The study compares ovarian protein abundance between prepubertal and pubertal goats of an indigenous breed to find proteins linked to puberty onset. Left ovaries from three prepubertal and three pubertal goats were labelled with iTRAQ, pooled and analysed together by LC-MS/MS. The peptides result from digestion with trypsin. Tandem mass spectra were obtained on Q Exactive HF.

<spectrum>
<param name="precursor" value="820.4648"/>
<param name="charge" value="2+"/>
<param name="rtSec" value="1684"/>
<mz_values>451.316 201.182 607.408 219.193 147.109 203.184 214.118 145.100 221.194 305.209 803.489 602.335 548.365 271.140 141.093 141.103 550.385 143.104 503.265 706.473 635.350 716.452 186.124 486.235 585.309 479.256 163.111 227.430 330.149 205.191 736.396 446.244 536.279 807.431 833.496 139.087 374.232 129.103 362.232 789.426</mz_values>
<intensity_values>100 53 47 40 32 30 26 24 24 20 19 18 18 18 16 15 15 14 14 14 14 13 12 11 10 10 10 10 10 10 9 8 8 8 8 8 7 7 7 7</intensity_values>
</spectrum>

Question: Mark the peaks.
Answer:
* 451.316 = y1
* 548.365 = y2
* 833.496 = y5
* 479.256 = b1
* 536.279 = b2
* 635.350 = b3
* 736.396 = b4
* 807.431 = b5
* 789.426 = b5-18
* 305.209 = intact tag

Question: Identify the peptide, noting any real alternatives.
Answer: [+304.2054]-C[+71.0371]GVTAPTSPK[+304.2054]
Conf.: fairly confident, 90%
Other contenders: none

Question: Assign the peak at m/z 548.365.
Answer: The ion y2 gives the peak at m/z 548.365; it corresponds to the last 2 residues (PK), charge 1+.